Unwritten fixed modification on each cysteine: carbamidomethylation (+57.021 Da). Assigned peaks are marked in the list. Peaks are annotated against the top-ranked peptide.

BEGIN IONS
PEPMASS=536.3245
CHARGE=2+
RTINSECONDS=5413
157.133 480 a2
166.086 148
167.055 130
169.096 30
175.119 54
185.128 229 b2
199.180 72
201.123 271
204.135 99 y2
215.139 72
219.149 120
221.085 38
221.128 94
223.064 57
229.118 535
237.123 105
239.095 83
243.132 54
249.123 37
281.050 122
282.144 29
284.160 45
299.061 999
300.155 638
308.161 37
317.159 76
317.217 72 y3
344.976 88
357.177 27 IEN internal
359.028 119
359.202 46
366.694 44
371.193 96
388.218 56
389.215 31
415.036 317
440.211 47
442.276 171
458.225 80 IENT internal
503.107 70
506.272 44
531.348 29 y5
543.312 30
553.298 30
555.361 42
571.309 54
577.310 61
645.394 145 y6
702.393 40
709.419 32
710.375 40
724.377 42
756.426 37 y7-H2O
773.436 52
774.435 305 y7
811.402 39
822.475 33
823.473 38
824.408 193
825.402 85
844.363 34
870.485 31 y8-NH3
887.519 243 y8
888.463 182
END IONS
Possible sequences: {"ALIENTLIGK": "99%"}
Mods: none
Error: +0.8 ppm
Bond coverage: 6 of 9
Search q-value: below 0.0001
Source protein: UDP-3-O-acylglucosamine N-acyltransferase (lpxD, O66817)
Position in protein: 212-221
Order taken from the database: A1-L2, T6-L7, G9-K10
Probably co-isolated: AIDAM[Oxidation]IPIGR, charge 2, m/z 536.80; its peaks: 175.119 y1 | 300.155 b3 | 371.193 b4 | 442.276 y4 | 555.361 y5 | 702.393 y6 | 773.436 y7 | 888.463 y8

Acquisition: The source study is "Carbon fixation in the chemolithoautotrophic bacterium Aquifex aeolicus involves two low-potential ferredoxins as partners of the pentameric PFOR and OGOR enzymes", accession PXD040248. The sample was prepared from Aquifex aeolicus. Sample conditions: strain: VF5; material: cells; medium: SME mineral medium with thiosulfate under H2/CO2; time: late exponential phase; extract: total protein extract (5% SDS), S-Trap digestion. Protein cleavage by trypsin. Recorded with HCD fragmentation (instrument: Q Exactive).